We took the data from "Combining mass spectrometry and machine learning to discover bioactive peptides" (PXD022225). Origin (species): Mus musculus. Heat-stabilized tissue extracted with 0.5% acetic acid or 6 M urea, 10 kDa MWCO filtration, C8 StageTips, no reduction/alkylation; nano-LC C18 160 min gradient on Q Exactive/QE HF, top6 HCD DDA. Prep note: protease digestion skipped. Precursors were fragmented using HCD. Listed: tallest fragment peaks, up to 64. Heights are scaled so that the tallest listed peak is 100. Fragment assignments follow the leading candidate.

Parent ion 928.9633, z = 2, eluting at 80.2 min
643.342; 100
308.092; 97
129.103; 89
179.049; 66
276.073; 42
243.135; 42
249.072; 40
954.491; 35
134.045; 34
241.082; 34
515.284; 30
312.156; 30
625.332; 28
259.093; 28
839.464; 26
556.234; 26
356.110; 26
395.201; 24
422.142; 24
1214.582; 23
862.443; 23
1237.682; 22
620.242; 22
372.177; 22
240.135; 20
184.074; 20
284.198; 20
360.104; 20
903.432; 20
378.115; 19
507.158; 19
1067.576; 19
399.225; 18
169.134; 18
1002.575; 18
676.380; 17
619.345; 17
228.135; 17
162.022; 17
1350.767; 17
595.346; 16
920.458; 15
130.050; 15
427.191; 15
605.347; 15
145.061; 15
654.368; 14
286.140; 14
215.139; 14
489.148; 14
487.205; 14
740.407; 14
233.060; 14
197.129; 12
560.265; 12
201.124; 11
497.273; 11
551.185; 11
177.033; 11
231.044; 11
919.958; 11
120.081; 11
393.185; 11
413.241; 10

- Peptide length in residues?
  It has 16 residues.

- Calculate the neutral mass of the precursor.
  1855.912 Da = 2 × (m/z − 1.00728).

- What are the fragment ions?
  134.045 y1
249.072 y2
378.115 y3
507.158 y4
620.242 y5
903.432 y8
1214.582 y11
130.050 b1
259.093 b2
515.284 b4
643.342 b5
839.464 b7
954.491 b8
1067.576 b9
1237.682 b11
619.345 b11 2+
1350.767 b12
862.443 b15 2+
360.104 y3-H2O
489.148 y4-H2O
241.082 b2-H2O
497.273 b4-H2O
625.332 b5-H2O
919.958 prec-H2O 2+
169.134 int(PV-CO)
197.129 int(PV)
215.139 int(LE-CO)
243.135 int(LE)
284.198 int(LGL)
286.140 int(DLG)
312.156 int(PVD)
372.177 int(LEE)
399.225 int(DLGL)
413.241 int(GLLE)
487.205 int(LEED)
595.346 int(PVDLGL)
920.458 prec-H2O 2+ 13C

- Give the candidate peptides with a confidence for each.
  * (+42.01)-SEKKQPVDLGLLEEDD (99%)

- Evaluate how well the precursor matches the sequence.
  With a calculated m/z of 928.9598, the error comes to +3.7 ppm.

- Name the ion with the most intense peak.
  What appears at m/z 643.342 is b5, namely the first 5 residues (SEKKQ), charge 1+.

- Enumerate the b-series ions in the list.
  b1, b2, b4, b5, b7, b8, b9, b11, b12 and b15.